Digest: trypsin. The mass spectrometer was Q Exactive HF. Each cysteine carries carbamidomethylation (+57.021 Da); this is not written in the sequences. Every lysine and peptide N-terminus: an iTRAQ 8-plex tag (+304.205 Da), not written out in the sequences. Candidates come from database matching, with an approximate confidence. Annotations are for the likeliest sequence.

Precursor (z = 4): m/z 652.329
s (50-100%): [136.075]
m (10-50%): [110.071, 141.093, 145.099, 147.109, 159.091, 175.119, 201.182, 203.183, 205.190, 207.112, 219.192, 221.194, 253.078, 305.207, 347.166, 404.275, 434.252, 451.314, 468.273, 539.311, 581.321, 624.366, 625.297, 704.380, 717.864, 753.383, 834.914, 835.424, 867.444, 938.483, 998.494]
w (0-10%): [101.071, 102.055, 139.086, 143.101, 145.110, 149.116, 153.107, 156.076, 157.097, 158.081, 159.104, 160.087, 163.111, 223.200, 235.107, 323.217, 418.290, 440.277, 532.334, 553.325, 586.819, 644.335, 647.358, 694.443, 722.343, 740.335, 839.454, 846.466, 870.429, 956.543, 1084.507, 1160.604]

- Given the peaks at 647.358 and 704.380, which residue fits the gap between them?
  A gap of 57.022 fits glycine (G), residue mass 57.021.

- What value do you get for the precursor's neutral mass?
  2605.287 Da, where the mass equals 4 times (m/z − 1.00728).

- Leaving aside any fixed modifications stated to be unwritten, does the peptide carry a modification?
  Modifications to report: none.

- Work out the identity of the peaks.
  imm Y = 136.075, y1 = 175.119, b4 = 704.380, b1 = 404.275, y10 2+ iso1 = 835.424, y9 2+ = 753.383, y8 2+ = 717.864, b5 = 867.444, y10 2+ = 834.914, y4 = 625.297, b6 = 938.483, imm W = 159.091, y11 2+ = 870.429, y7 2+ = 644.335, y6 2+ = 586.819, b3 = 647.358, b2 = 532.334, imm Q = 101.071, b7-NH3 = 1084.507, y5 = 740.335, a5 = 839.454

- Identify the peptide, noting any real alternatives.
  #1 VQDGYAYAFDKDTYWR (very strong, 99%)

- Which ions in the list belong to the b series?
  b1, b2, b3, b4, b5 and b6.

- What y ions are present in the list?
  y1, y4, y5, y6, y7, y8, y9, y10 and y11.

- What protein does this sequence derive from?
  Metalloendopeptidase (C7M84_020532, A0A3R7QAF3), residues 179 to 194.

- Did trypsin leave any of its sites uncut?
  1, namely after K11.